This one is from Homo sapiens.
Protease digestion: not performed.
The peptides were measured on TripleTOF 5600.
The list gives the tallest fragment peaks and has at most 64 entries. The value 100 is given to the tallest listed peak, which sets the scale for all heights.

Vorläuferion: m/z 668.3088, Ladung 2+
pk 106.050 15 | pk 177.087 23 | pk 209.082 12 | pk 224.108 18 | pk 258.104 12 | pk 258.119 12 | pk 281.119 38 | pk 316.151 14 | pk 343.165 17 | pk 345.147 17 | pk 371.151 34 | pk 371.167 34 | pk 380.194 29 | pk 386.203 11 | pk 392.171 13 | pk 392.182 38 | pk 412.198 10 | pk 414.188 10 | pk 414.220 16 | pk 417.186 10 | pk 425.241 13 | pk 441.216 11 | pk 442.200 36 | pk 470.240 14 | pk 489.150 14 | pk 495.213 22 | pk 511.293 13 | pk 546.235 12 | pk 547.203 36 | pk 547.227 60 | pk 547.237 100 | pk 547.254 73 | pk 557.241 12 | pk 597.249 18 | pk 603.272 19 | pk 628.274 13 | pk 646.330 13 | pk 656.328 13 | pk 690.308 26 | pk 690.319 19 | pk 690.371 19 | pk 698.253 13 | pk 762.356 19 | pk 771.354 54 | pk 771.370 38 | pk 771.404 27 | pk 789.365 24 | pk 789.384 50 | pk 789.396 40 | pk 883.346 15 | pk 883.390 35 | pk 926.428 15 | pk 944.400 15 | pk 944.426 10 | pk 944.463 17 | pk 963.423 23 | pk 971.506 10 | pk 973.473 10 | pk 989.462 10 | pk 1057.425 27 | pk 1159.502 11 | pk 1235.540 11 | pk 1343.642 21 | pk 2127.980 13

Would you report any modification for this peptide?
No.

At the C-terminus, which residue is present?
Serine, S.

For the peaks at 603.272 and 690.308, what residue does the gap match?
Gap of 87.036 observed, consistent with residue mass 87.032 for serine (S).

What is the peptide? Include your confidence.
IYDPGGSVPSGEAS
Est. probability: 0.99

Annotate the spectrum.
547.24 y6, 789.38 b8, 771.37 b8-H2O, 392.18 b3, 442.20 int PSGEA, 371.15 int PSGE, 690.31 b7, 177.09 y2, 603.27 b6, 345.15 y4-H2O, 926.43 y11-H2O, 106.05 y1, 628.27 y7-H2O, 646.33 y7, 258.10 int GEA, 546.24 b5, 1159.50 b12, 973.47 b10, 944.43 y11

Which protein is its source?
TNFAIP3-interacting protein 1 (TNIP1, Q15025), residues 9 to 22.